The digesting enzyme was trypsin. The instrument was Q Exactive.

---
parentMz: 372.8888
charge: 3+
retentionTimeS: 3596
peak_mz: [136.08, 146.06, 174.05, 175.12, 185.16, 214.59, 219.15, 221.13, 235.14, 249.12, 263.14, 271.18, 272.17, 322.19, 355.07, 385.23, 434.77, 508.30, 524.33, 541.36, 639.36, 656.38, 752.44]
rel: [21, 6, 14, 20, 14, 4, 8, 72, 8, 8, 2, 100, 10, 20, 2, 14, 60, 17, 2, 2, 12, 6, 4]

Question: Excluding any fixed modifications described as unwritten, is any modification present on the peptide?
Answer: No, none to report.

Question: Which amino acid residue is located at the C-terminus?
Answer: Arginine (R).

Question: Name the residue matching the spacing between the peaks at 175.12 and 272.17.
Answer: Delta = 97.05; match: proline (P) (residue mass 97.05).

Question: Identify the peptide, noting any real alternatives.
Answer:
  TFVIDLRPR	99%

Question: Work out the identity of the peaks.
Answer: {"y1": 175.12, "a2": 221.13, "b2": 249.12, "y4++": 271.18, "y2": 272.17, "y6++": 385.23, "y7++": 434.77, "y8++": 508.30, "y4-NH3": 524.33, "y4": 541.36, "y5-NH3": 639.36, "y5": 656.38, "y6-NH3": 752.44}

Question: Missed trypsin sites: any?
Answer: Count: 0.